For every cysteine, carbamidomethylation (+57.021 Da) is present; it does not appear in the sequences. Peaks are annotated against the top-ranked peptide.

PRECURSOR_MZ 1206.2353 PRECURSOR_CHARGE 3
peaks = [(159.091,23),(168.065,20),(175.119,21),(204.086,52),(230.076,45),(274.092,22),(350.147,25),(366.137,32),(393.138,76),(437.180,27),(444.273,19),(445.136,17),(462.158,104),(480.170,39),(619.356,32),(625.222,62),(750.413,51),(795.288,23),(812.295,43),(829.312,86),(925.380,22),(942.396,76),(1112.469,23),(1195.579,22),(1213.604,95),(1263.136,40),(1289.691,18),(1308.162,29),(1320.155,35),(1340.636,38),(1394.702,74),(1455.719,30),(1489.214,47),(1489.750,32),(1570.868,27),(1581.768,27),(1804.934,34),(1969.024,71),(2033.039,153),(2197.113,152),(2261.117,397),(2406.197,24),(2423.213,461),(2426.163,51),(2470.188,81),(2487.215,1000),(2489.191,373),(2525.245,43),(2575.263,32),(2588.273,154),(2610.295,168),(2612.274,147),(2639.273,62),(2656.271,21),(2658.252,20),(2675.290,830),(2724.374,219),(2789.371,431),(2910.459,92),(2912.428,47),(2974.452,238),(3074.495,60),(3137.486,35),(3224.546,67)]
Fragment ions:
y1 +R: 175.119
y5: 619.356
y11: 1289.691
y13^2 +PI: 750.413
y14 +A: 1570.868
y16 +SM[Oxidation]: 1804.934
y18 +PM: 2033.039
y20 +PM: 2261.117
y21^2 +E: 1195.579
y22 +P: 2487.215
y23 +T: 2588.273
y24 +S: 2675.290
y25^2 +L: 1394.702
y26 +W: 2974.452
y27 +Y: 3137.486
y28 +S: 3224.546
b2 +ND: 230.076
b3 +Y: 393.138
b4 +S: 480.170
b6 +YW: 829.312
b7 +L: 942.396
y18-64: 1969.024
y20-64: 2197.113
y22-64: 2423.213
y22-17: 2470.188
y24-17: 2658.252
y25-64: 2724.374
y26-64: 2910.459
b4-18: 462.158
b5-18: 625.222
b7-17: 925.380
b9-18: 1112.469
int(YW): 350.147
int(SYW): 437.180
immonium W: 159.091
Putative peptide: NDYSYWLSTPEPMPMSM[Oxidation]APITGENIRPFISR [0.80]; NDYSYWLSTPEPMPM[Oxidation]SMAPITGENIRPFISR [0.15]
Protein match: Collagen alpha-1(IV) chain (COL4A1, P02462)
Residues: 1517-1547
Organism: Homo sapiens
Measured neutral mass: 3615.684 Da

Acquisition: Taxonomy: Homo sapiens. Sample details: material: kidney glomeruli (laser-microdissected, FFPE biopsy); clinical group: membranous nephropathy. The protease here was trypsin. The mass spectrometer was Q Exactive.